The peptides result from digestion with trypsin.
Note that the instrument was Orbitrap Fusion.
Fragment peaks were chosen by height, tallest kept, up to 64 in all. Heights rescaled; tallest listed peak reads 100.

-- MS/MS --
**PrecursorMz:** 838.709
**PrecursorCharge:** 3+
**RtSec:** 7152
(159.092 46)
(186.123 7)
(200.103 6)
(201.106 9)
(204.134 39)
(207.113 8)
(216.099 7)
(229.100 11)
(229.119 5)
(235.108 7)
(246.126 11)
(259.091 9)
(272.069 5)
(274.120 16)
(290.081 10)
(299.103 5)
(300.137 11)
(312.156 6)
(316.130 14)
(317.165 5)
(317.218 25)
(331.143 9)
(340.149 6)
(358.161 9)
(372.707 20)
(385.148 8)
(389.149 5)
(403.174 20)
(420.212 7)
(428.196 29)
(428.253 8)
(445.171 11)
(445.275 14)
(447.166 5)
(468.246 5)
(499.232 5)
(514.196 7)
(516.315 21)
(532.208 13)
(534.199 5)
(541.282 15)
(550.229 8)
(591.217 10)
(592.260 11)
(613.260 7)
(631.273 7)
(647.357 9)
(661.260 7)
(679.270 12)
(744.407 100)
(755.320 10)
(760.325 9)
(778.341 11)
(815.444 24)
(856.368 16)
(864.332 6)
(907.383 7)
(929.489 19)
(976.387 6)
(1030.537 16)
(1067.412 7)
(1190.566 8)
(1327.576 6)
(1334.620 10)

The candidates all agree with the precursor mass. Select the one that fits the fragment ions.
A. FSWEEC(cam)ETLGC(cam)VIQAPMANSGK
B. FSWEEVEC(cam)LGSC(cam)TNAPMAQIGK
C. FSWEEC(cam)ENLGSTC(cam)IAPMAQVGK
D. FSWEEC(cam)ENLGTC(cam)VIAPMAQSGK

Chosen: B (FSWEEVEC(cam)LGSC(cam)TNAPMAQIGK). Matched b and y ions by option: 4 for A, 18 for B, 4 for C and 4 for D.

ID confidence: near certain, 99%
Marked peaks: 159.092: imm(W) | 186.123: y2-H2O | 200.103: int. AQ | 201.106: int. PM-CO | 204.134: y2 | 207.113: a2 | 216.099: int. TN | 229.100: int. PM | 229.119: int. EV | 235.108: b2 | 246.126: int. SW-CO | 259.091: int. EE | 272.069: int. EC(cam)-H2O | 274.120: int. SW | 290.081: int. EC(cam) | 300.137: int. APM | 316.130: int. WE | 317.218: y3 | 331.143: int. C(cam)LG | 340.149: int. EEV-H2O | 358.161: int. EEV | 372.707: y7++ | 389.149: int. VEC(cam) | 403.174: b3-H2O | 428.196: int. PMAQ | 428.253: y4-NH3 | 445.171: int. WEE | 445.275: y4 | 447.166: int. C(cam)TNA | 516.315: y5 | 541.282: int. PMAQI | 550.229: b4 | 647.357: y6 | 661.260: b5-H2O | 679.270: b5 | 744.407: y7 | 760.325: b6-H2O | 778.341: b6 | 815.444: y8 | 907.383: b7 | 929.489: y9 | 1030.537: y10 | 1067.412: b8 | 1190.566: y11 | 1334.620: y13